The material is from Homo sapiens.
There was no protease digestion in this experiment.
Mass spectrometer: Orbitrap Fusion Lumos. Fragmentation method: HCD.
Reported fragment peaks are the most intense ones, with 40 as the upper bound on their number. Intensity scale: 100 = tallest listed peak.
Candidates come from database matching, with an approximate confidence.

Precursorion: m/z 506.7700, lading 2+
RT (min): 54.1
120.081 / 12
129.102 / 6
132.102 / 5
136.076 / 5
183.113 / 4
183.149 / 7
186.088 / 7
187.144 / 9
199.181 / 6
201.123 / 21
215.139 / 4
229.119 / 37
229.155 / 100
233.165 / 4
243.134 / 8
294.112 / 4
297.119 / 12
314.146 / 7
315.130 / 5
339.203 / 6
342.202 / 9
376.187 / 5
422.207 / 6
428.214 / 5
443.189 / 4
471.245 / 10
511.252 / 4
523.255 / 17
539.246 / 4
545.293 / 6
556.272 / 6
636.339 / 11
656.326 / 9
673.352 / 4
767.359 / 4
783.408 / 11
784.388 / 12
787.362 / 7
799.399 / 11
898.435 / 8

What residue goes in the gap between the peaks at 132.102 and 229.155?
Observed 97.053, residue mass 97.053, matched to proline (P).

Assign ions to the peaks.
y1 132.102
internal-GQ 186.088
a2 201.123
internal-EL-CO 215.139
b2 229.119
y2 229.155
internal-EL 243.134
internal-EGQ-H2O 297.119
internal-GQQ 314.146
internal-EGQ 315.130
y3-H2O 339.203
b3 342.202
internal-LEGQ 428.214
internal-EGQQ 443.189
b4 471.245
b6 656.326
b7-NH3 767.359
b7 784.388

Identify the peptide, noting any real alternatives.
VELEGQQPI 99%

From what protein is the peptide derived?
Delta-1-pyrroline-5-carboxylate dehydrogenase, mitochondrial (ALDH4A1, P30038), residues 178 to 186.

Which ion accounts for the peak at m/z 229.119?
You are looking at b2 at m/z 229.119, which corresponds to the first 2 residues (VE), charge 1+.

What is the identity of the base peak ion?
For m/z 229.155, the assignment is y2: the last 2 residues (PI), charge 1+.

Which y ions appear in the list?
y1 and y2.